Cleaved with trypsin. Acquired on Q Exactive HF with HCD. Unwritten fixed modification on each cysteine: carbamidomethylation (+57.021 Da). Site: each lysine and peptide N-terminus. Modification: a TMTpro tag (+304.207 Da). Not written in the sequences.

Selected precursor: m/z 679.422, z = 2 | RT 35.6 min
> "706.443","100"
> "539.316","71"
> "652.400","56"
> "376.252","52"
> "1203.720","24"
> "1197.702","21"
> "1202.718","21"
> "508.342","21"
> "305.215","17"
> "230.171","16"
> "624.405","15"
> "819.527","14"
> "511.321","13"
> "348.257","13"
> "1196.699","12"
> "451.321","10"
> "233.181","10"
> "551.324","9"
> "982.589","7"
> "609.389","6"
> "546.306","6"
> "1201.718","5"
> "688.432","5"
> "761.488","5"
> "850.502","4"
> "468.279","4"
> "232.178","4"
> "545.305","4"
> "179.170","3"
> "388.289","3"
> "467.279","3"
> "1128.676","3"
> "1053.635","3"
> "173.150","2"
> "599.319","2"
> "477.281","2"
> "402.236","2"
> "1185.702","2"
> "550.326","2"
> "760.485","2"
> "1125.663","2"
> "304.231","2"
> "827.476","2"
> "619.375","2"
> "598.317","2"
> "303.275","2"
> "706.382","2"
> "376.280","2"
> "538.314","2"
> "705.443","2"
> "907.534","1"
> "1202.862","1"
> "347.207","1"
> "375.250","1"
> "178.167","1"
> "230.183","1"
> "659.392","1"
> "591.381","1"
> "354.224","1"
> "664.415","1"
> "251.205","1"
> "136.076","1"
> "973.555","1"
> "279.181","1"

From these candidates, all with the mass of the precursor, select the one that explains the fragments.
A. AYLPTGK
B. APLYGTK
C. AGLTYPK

Candidate A, AYLPTGK. The matched b and y ions number 10 for A, 5 for B and 4 for C.

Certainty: near certain, 99%
Fragment ions: y1 at 451.321; y2 at 508.342; y3 at 609.389; y4 at 706.443; y5 at 819.527; y6 at 982.589; b1 at 376.252; b2 at 539.316; b3 at 652.400; b5 at 850.502; y3-H2O at 591.381; y4-H2O at 688.432; a1 at 348.257; a2 at 511.321; a3 at 624.405; Imm-Y at 136.076; whole tag at 305.215